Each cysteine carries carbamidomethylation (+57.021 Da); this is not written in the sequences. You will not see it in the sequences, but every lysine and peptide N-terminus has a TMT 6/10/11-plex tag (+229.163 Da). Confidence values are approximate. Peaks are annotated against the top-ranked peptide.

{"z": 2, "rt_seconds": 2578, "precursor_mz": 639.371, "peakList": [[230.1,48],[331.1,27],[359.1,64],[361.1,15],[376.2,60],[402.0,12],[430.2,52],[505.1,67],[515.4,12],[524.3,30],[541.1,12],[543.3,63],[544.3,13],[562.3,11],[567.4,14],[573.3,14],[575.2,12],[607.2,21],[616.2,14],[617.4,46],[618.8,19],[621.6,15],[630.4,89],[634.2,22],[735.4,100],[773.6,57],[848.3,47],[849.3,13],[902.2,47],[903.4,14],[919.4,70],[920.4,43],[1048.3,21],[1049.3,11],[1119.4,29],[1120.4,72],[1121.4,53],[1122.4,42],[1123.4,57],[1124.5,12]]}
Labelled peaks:
- 735.4: y4
- 630.4: p-H2O^2+
- 919.4: y6
- 505.1: y2
- 359.1: b1
- 543.3: b3
- 376.2: y1
- 430.2: b2
- 848.3: y5
- 902.2: b6
- 920.4: y6 isotope
- 331.1: a1
- 634.2: y3
- 616.2: y3-H2O or a4
- 903.4: b6 isotope
- 544.3: b3 isotope
- 849.3: y5 isotope
- 402.0: a2
- 515.4: a3
Candidates, best first:
1. EALTEEK (very likely)
Chemical formula: C50[13C]8H98N10[15N]2O19
Share of listed intensity explained: 58%
Cleavages seen: 6 of 6
Order not fixed by the main ion series: none

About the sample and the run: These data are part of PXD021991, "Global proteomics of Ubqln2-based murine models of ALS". Species in the dataset: Homo sapiens and Mus musculus. The sample: material: hippocampus; tmt channels: Ubqln2 knockout and wild type littermates mixed; method: TMT10-plex SPS-MS3, Orbitrap Fusion; fraction: 8. The proteins had been digested by trypsin. The spectra were recorded with CID fragmentation. Fragments were measured at unit resolution, so match them within 0.5 m/z.